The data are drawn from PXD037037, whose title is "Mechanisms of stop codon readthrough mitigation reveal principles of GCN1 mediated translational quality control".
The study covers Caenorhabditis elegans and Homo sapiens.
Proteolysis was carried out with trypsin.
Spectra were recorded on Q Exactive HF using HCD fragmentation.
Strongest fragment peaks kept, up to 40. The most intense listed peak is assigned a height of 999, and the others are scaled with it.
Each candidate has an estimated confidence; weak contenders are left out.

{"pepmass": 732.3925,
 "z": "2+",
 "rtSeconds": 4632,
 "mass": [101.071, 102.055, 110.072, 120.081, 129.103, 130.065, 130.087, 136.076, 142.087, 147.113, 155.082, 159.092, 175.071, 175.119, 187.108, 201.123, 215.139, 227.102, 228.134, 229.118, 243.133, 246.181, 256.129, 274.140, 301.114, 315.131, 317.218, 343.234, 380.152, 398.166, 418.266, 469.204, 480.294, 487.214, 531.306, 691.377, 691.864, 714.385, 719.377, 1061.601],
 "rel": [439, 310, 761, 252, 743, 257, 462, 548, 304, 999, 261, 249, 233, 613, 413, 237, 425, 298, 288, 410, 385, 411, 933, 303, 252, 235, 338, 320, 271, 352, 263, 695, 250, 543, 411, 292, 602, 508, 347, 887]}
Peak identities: 147.113 [y1 +K] | 246.181 [y2 +V] | 343.234 [y3 +P] | 480.294 [y4 +H] | 1061.601 [y9] | 531.306 [y9(2+)] | 175.071 [b2 +SS] | 274.140 [b3 +V] | 129.103 [y1-18] | 130.087 [y1-17] | 256.129 [b3-18] | 719.377 [int. PEILEH] | 102.055 [Imm-E] | 110.072 [Imm-H]
Leading candidate: SSVEPEILEHPVK (confidence 0.99)
Mods: none; Calculated mass: 1462.7668 Da; Error: +2.5 ppm; Bond coverage: 7 of 12; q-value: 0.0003; Protein: Protein transport protein sec16 (sec-16a.2, H2KZQ8); Position in protein: 342-354; Order taken from the database: P5-E9